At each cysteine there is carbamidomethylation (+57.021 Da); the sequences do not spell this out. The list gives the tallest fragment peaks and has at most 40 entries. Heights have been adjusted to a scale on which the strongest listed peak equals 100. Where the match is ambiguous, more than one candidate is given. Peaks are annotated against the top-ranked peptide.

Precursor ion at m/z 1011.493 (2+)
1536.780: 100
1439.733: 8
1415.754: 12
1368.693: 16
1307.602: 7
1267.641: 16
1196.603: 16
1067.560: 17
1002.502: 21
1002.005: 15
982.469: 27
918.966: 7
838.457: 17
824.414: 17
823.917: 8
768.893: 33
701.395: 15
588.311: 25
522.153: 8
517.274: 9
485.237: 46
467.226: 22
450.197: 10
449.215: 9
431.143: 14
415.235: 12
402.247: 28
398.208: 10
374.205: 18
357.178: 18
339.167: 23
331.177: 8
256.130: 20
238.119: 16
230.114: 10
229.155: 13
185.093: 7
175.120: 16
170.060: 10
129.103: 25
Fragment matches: y1 +R = 175.120 | y3 +QV = 402.247 | y4 +D = 517.274 | y5 +A = 588.311 | y6 +I = 701.395 | y7 +H = 838.457 | y9 +TQ = 1067.560 | y10 +E = 1196.603 | y11 +A = 1267.641 | y12 +T = 1368.693 | y13 +A = 1439.733 | y14 +P = 1536.780 | y14++ = 768.893 | y17++ +ATQ = 918.966 | b2 +PS = 185.093 | b3 +A = 256.130 | b4 +T = 357.178 | b5 +Q = 485.237 | y15-H2O++ = 823.917 | y15-NH3++ = 824.414 | b3-H2O = 238.119 | b4-H2O = 339.167 | b5-H2O = 467.226 | prec-H2O++ = 1002.005 | prec-NH3++ = 1002.502 | TQ internal = 230.114 | ATQP internal = 398.208
First choice: PSATQPATAETQHIADQVR isolated at M+1 (90%)
Formula: C84H137N27O31
Calculated monoisotopic mass: 2019.9974 Da
Explained intensity: 76%
Protein's organism: Homo sapiens
Residues the ladder does not order: P1-S2, T11-Q12, Q17-V18

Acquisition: Sample from Homo sapiens. The sample: material: bladder tissue; method: LC-MS/MS, Q Exactive HF. Fragmentation type: HCD.